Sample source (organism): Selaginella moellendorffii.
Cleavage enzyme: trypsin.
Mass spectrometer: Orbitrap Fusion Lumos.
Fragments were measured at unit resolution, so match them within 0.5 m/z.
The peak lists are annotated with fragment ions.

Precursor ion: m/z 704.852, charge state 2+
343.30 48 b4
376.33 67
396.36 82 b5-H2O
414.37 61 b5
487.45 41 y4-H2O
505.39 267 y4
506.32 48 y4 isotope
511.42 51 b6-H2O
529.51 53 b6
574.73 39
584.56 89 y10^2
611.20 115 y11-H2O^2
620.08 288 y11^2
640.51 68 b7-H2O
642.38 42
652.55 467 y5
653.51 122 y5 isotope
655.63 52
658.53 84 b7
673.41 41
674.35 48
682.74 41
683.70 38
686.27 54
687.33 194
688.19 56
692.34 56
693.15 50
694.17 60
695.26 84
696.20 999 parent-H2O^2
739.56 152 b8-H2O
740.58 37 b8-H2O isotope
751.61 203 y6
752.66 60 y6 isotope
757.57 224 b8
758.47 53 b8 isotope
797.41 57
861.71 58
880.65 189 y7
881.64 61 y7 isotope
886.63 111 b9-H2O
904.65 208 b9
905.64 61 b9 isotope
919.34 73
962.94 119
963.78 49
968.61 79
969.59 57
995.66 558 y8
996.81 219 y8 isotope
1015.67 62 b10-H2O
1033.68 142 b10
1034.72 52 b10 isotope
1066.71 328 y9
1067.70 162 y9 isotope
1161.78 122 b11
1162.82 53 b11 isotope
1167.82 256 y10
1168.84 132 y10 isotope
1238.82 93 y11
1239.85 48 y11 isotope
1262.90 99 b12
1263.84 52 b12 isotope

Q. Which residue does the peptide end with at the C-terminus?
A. Lysine (K).

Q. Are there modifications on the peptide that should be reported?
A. Modifications to report: none.

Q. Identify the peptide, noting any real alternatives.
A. GLATADEVFEQTK - 0.99